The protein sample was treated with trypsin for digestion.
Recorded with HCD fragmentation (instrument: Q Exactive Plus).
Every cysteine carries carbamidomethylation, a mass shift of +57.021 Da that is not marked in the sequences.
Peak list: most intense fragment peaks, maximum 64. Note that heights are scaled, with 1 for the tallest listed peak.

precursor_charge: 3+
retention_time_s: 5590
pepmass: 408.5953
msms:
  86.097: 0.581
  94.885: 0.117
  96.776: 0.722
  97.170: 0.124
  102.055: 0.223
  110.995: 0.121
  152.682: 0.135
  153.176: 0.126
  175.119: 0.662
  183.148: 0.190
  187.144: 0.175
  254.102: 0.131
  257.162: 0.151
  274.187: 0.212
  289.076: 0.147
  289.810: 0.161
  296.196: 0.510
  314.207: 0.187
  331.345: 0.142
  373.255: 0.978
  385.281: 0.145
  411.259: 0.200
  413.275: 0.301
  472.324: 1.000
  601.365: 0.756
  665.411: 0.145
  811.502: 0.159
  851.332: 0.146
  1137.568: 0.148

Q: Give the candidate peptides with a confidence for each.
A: VTIVPLEVVVR [confident, 99%]

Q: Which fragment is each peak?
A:
* 175.119 = y1
* 274.187 = y2
* 373.255 = y3
* 472.324 = y4
* 601.365 = y5
* 811.502 = y7
* 314.207 = b3
* 413.275 = b4
* 257.162 = y2-NH3
* 296.196 = b3-H2O
* 385.281 = a4
* 411.259 = int. TIVP
* 86.097 = imm(L/I)
* 102.055 = imm(E)